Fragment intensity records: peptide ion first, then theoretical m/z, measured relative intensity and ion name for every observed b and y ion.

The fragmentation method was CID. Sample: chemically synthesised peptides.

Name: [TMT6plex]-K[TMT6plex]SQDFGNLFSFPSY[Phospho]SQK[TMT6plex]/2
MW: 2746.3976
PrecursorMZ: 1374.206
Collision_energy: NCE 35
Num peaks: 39
504.3343 4 y2
587.4281 16 b1
591.3663 10 y3
674.4601 7 b2
748.4191 1 b9++
756.8705 2 y10++
791.9351 3 b10++
802.5187 9 b3
834.3960 5 y4
842.4027 2 y12++
913.9957 2 b12++
915.9369 5 y13++
917.5457 100 b4
921.4280 13 y5
957.5117 4 b13++
973.4504 3 y14++
1018.4808 81 y6
1037.4796 6 y15++
1064.6140 17 b5
1079.0266 9 b14++
1080.9957 10 y16++
1121.6355 13 b6
1122.5426 7 b15++
1165.5492 26 y7
1186.5719 8 b16++
1235.6785 25 b7
1252.5812 35 y8
1348.7626 26 b8
1399.6497 14 y9
1495.8309 39 b9
1512.7338 14 y10
1582.8629 22 b10
1626.7766 5 y11
1683.7981 10 y12
1729.9314 43 b11
1826.9841 2 b12
1830.8666 43 y13
1914.0161 4 b13
1945.8934 3 y14

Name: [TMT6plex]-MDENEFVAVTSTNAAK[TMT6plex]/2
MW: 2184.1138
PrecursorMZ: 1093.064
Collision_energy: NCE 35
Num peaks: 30
361.2107 6 b1
376.2757 21 y1
447.3128 16 y2
476.2376 39 b2
518.3500 11 y3
605.2802 16 b3
632.3929 15 y4
719.3232 19 b4
733.4406 15 y5
733.9062 4 y12++
820.4726 54 y6
848.3657 61 b5
921.5203 100 y7
995.4341 95 b6
1020.5887 44 y8
1094.5026 12 b7
1165.5397 65 b8
1190.6942 34 y10
1264.6082 66 b9
1337.7626 33 y11
1365.6558 14 b10
1452.6879 2 b11
1466.8052 9 y12
1553.7355 2 b12
1580.8481 9 y13
1667.7784 6 b13
1709.8907 15 y14
1738.8156 7 b14
1809.8527 9 b15
1824.9177 6 y15

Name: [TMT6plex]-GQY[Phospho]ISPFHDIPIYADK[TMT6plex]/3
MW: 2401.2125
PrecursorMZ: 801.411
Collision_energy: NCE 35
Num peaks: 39
281.6735 1 y3++
287.1917 1 b1
363.2052 1 y4++
376.2757 26 y1
415.2502 2 b2
468.2736 3 y6++
491.3027 5 y2
524.8157 3 y7++
562.3398 9 y3
582.3291 6 y8++
620.2917 19 b8++
650.8586 6 y9++
658.2799 6 b3
677.8052 60 b9++
724.3928 5 y10++
725.4031 18 y4
734.3472 100 b10++
771.3640 19 b4
772.9192 47 y11++
816.4352 2 y12++
838.4872 5 y5
839.4156 7 b12++
858.3960 11 b5
872.9772 4 y13++
920.9473 8 b13++
935.5400 96 y6
955.4488 2 b6
956.4658 8 b14++
994.4921 3 y14++
1013.9793 11 b15++
1048.6240 8 y7
1058.5214 4 y15++
1102.5172 8 b7
1163.6510 6 y8
1239.5760 1 b8
1300.7098 1 y9
1354.6030 3 b9
1447.7783 2 y10
1467.6871 4 b10